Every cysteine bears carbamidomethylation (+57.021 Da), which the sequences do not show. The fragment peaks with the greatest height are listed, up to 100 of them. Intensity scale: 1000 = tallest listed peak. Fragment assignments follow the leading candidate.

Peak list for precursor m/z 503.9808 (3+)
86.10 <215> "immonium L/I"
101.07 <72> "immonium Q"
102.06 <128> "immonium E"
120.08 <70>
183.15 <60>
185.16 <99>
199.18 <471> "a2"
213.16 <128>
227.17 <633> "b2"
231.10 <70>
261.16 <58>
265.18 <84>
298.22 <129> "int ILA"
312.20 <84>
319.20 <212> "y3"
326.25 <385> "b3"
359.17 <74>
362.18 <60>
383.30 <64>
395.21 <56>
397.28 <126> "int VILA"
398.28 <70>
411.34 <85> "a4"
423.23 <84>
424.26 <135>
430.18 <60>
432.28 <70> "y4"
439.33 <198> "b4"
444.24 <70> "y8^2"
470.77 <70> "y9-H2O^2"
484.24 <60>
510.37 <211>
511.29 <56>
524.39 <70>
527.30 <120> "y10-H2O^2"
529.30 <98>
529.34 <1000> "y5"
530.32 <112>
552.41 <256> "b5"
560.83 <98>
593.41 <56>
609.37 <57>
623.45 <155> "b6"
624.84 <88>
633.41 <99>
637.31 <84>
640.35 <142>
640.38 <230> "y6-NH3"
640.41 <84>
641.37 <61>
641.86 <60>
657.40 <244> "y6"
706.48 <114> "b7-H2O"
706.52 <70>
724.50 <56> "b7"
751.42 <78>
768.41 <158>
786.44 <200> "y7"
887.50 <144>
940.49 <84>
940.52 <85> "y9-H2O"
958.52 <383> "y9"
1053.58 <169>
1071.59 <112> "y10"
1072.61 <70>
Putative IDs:
- LLVILATEQPLTAK: 99%
Modified residues: none
Error: +1.8 ppm
Explained intensity: 63%
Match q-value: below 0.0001
Measured neutral mass: 1508.921 Da

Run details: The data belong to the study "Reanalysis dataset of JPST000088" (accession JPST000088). Taxon: Homo sapiens. The proteins were cleaved with trypsin. Instrument of acquisition: TripleTOF 5600.